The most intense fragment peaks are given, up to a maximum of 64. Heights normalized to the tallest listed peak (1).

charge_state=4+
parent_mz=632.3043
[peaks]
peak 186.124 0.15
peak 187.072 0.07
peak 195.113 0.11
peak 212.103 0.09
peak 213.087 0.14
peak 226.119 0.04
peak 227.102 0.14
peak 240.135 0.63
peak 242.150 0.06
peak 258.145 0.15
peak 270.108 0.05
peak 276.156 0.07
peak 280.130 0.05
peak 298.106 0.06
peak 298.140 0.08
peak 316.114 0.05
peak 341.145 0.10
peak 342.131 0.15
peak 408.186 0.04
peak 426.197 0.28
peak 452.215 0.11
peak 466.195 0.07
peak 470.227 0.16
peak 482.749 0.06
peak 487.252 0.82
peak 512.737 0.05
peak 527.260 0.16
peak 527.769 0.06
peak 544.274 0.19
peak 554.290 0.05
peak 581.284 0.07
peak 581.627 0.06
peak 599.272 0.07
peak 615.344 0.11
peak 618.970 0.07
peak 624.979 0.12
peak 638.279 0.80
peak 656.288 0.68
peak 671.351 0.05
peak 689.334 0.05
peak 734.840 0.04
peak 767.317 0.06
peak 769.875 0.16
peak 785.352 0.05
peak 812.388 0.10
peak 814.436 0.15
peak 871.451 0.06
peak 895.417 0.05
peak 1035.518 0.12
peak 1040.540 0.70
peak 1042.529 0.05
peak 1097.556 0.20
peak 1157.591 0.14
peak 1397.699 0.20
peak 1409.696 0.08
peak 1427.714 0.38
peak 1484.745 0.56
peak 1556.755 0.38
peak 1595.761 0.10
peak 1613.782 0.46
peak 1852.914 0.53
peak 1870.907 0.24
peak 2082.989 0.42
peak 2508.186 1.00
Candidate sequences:
1. EGEKPDEKESGDK[+57.0215]PEAQKPNEK (30%)
2. EGEKPDEKESGD[+57.0215]KPEAQKPNEK (20%)
3. EGEKPDEKE[+57.0215]SGDKPEAQKPNEK (10%)
4. EGEKPDEKESGDKPE[+57.0215]AQKPNEK (10%)
Observed mass: 2525.188 Da
Fragment assignments (best match):
| m/z | ion |
|---|---|
| 187.072 | b2 |
| 212.103 | internal PN |
| 213.087 | internal PD |
| 227.102 | internal PE |
| 258.145 | y2-H2O |
| 276.156 | y2 |
| 280.130 | internal PEA-H2O |
| 298.106 | b3-H2O |
| 298.140 | internal PEA |
| 316.114 | b3 |
| 341.145 | internal PNE |
| 342.131 | internal PDE |
| 426.197 | b4-H2O |
| 470.227 | y4-NH3 |
| 487.252 | y4 |
| 512.737 | b9-H2O++ |
| 554.290 | internal PEAQK |
| 599.272 | internal PDEKE |
| 615.344 | y5 |
| 638.279 | b6-H2O |
| 656.288 | b6 |
| 734.840 | b13-H2O++ |
| 767.317 | b7-H2O |
| 814.436 | y7 |
| 871.451 | y15++ |
| 895.417 | b8-H2O |
| 1040.540 | y9 |
| 1097.556 | y19-NH3++ |
| 1397.699 | y12 |
| 1484.745 | y13 |
| 1595.761 | y14-H2O |
| 1613.782 | y14 |
| 1852.914 | y16-H2O |
| 1870.907 | y16 |
| 2082.989 | y18 |

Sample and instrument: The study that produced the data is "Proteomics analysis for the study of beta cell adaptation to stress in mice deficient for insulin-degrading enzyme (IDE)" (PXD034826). Sample source (organism): Mus musculus. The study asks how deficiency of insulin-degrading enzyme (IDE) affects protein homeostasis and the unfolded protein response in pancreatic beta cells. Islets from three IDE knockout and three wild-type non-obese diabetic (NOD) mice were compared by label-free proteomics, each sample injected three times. Sample conditions: strain: NOD; material: pancreatic islets. For digestion, trypsin was used. Measured on timsTOF. These are deconvoluted peaks, so an ion of higher charge, the precursor included, can appear at its 1+ m/z.